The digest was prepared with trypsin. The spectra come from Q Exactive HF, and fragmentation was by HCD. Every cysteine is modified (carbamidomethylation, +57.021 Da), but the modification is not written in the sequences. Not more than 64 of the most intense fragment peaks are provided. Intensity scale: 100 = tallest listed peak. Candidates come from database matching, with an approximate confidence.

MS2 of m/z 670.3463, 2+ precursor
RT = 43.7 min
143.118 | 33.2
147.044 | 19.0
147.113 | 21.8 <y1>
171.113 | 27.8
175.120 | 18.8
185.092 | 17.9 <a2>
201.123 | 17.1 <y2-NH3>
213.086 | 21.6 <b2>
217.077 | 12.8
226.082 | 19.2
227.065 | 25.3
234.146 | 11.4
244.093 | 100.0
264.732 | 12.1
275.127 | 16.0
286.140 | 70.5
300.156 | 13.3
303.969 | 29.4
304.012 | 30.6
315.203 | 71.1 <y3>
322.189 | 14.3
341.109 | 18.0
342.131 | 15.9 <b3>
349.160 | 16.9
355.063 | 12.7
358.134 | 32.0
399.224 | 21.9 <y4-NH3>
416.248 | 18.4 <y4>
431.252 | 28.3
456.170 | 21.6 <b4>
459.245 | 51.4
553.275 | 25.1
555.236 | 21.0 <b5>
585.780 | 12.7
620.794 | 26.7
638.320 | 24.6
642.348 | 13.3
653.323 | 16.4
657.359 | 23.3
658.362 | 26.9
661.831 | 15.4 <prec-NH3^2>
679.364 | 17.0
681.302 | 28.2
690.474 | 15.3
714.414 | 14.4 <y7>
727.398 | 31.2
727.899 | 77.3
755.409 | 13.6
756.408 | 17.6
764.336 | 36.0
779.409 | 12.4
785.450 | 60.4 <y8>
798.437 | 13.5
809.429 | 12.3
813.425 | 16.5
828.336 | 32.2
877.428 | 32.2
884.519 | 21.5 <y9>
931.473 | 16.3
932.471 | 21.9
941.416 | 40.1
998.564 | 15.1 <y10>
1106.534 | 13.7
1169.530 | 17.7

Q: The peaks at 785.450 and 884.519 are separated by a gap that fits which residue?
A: gap=99.069; residue=valine (V); residue mass=99.068

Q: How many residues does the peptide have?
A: 13 residues in total.

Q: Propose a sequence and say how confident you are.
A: {"DPENVANLATPAK": "99%"}

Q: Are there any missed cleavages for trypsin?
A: No missed cleavages.

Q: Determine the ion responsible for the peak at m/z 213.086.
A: m/z 213.086 corresponds to b2, i.e. the first 2 residues (DP), charge 1+.

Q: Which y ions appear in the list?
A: y1, y3, y4, y7, y8, y9 and y10.